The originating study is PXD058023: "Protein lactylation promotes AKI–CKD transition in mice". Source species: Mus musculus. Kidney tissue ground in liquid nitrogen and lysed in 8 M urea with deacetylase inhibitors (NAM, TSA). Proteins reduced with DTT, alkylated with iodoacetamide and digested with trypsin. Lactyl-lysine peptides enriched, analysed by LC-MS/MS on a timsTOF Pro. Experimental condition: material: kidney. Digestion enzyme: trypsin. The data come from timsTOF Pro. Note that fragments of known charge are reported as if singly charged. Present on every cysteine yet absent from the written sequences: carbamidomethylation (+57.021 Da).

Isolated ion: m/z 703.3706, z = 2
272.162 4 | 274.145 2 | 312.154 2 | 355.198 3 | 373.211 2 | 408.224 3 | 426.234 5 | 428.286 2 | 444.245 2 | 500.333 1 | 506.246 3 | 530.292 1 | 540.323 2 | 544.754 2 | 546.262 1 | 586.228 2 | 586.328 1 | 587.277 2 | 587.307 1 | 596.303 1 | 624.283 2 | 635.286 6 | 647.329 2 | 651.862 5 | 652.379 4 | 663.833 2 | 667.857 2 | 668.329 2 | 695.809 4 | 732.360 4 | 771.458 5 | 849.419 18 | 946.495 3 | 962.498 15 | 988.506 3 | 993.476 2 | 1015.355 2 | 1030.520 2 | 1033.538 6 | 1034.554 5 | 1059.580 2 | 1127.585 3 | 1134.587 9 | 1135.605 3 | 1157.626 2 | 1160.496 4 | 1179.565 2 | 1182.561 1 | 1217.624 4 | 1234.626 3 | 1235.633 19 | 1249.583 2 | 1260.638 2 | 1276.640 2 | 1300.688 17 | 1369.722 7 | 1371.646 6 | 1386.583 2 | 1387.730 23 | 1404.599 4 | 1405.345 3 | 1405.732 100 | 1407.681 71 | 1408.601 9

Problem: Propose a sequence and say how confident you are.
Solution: AVTTALK[hydroxyisobutyryl]EETEK
Confidence in the match: probable

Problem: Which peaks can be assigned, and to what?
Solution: 272.162 b(3), 355.198 b(4)-18, 373.211 b(4), 426.234 b(5)-18, 444.245 b(5), 506.246 y(4), 635.286 y(5), 667.857 y(11)^2, 771.458 b(7), 849.419 y(6), 962.498 y(7), 1033.538 y(8), 1134.587 y(9), 1217.624 y(10)-18, 1235.633 y(10), 1405.732 p

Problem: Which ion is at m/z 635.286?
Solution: Ion y(5) is the peak at m/z 635.286: the last 5 residues (EETEK), charge 1+.